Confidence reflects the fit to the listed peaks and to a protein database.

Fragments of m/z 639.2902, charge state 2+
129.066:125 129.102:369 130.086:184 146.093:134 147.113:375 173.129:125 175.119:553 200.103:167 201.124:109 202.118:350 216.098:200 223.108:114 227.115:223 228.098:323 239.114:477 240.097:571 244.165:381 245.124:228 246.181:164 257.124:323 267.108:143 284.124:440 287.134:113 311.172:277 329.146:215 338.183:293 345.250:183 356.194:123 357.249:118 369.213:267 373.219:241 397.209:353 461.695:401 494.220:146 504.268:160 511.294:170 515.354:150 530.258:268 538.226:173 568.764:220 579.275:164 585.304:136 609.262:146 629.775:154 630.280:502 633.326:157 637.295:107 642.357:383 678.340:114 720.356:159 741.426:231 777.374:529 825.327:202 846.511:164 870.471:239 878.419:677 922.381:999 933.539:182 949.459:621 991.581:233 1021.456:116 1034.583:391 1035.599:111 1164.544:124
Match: QQVPSEDSMEK, confident
Modified residues: none | Formula: C51H84N14O22S | Calculated monoisotopic mass: 1276.5605 Da | Share of listed intensity explained: 31% | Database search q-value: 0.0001 | Observed mass: 1276.566 Da
Peaks accounted for: 147.113 -> y1 | 494.220 -> y4 | 609.262 -> y5 | 825.327 -> y7 | 922.381 -> y8 | 461.695 -> y8^2 | 1021.456 -> y9 | 257.124 -> b2 | 356.194 -> b3 | 129.102 -> y1-H2O | 130.086 -> y1-NH3 | 239.114 -> b2-H2O | 240.097 -> b2-NH3 | 338.183 -> b3-H2O | 630.280 -> prec-H2O^2

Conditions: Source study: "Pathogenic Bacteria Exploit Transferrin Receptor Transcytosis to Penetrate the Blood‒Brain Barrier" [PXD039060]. In terms of species, the sample is from Homo sapiens. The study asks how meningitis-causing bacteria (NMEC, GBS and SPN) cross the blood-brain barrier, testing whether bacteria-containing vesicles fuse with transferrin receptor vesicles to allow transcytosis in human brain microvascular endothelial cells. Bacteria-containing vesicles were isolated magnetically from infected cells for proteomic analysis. The sample: strain: HBMEC (human brain microvascular endothelial cells). Digestion was done with trypsin. MS2 spectra: HCD, acquired on Q Exactive HF.